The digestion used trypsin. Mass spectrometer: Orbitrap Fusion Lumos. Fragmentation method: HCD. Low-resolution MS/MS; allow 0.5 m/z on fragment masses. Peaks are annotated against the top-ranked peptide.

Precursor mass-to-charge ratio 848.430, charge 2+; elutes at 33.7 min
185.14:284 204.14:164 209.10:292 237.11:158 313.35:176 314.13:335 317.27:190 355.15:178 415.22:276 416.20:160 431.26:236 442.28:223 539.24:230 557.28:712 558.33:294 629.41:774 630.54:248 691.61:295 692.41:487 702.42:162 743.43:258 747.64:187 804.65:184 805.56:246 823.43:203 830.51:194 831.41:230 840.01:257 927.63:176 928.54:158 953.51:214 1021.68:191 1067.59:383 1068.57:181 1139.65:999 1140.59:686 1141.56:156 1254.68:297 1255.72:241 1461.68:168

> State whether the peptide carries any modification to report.
No, there is none to report.

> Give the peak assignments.
y2 at 204.14 | y3 at 317.27 | y4 at 431.26 | y6 at 629.41 | y7 at 743.43 | y9 at 927.63 | y11 at 1139.65 | y12 at 1254.68 | b2 at 185.14 | b3 at 314.13 | b4 at 442.28 | b5 at 557.28 | b9 at 953.51 | b10 at 1067.59 | b5-H2O at 539.24 | b8-NH3 at 823.43 | b5 M+1 at 558.33 | y6 M+1 at 630.54 | b10 M+1 at 1068.57 | y11 M+1 at 1140.59 | y12 M+1 at 1255.72

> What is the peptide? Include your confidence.
SPEKDPDALNPTNLGK
Probability: 99%

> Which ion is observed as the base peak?
At m/z 1139.65: y11, corresponding to the last 11 residues (PDALNPTNLGK), charge 1+.

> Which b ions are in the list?
b2, b3, b4, b5, b9 and b10.

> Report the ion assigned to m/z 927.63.
m/z 927.63 = y9; the last 9 residues (ALNPTNLGK), charge 1+.